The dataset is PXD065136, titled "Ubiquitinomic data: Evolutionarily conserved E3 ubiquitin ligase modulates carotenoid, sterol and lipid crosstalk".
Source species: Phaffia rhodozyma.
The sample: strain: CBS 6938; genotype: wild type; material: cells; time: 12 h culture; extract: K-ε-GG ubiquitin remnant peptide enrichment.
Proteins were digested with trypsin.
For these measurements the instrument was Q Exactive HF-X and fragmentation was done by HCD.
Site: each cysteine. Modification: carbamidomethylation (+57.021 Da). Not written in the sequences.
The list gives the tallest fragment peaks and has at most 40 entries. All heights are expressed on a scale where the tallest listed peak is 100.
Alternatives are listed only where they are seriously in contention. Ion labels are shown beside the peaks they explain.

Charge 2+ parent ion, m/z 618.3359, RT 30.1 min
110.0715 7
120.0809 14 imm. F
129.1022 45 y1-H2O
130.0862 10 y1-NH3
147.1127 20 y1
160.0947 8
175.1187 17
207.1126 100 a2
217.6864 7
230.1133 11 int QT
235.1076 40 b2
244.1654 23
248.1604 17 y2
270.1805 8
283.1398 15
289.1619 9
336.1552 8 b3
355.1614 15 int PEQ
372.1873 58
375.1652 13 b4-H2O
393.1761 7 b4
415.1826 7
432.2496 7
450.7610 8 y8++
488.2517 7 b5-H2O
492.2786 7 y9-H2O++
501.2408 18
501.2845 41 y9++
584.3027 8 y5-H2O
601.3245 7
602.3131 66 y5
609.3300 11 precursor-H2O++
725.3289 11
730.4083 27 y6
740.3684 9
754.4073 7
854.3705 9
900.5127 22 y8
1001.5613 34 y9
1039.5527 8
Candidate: SFTGLKPEQTK (high)
Modified residues: none | Monoisotopic mass: 1234.6558 Da | Share of listed intensity explained: 69% | Bonds covered: 7 of 10 | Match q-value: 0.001 | Protein: Aspartate aminotransferase (A0A0F7SKG2) | Location: 359-369 | Species: Phaffia rhodozyma | Specificity: one end was not made by the enzyme